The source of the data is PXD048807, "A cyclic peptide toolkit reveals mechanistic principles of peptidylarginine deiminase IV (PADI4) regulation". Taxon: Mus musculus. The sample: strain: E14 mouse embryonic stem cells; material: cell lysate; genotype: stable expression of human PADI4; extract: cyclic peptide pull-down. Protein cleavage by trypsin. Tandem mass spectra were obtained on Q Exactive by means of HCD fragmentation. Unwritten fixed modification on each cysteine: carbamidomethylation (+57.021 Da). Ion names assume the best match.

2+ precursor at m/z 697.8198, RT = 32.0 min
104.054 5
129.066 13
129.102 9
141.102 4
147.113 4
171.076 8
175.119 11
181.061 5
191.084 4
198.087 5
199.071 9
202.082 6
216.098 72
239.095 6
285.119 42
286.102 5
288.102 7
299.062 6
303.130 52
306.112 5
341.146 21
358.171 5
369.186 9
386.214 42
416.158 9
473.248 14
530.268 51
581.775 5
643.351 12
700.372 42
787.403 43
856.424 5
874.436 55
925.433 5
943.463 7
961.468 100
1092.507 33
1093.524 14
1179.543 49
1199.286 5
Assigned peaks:
| m/z | ion |
|---|---|
| 175.119 | y1 +R |
| 386.214 | y3 +PN |
| 473.248 | y4 +S |
| 530.268 | y5 +G |
| 643.351 | y6 +L |
| 700.372 | y7 +G |
| 787.403 | y8 +S |
| 874.436 | y9 +S |
| 961.468 | y10 +S |
| 1092.507 | y11 +M |
| 1179.543 | y12 +S |
| 216.098 | b2 +TN |
| 303.130 | b3 +S |
| 369.186 | y3-NH3 |
| 856.424 | y9-H2O |
| 943.463 | y10-H2O |
| 198.087 | b2-H2O |
| 199.071 | b2-NH3 |
| 285.119 | b3-H2O |
| 286.102 | b3-NH3 |
| 416.158 | b4-H2O |
| 202.082 | internal-NS |
| 288.102 | internal-SMS-H2O |
| 306.112 | internal-SMS |
| 104.054 | M immonium |
Rank 1: TNSMSSSGLGSPNR, confident
Modifications: none
Elemental formula: C53H91N19O23S
Bond coverage: 11 of 13
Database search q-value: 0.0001
Protein: CCR4-NOT transcription complex subunit 2 (Cnot2, Q8C5L3)
Position in protein: 155-168
Stretches of unproven order: T1-N2, P12-N13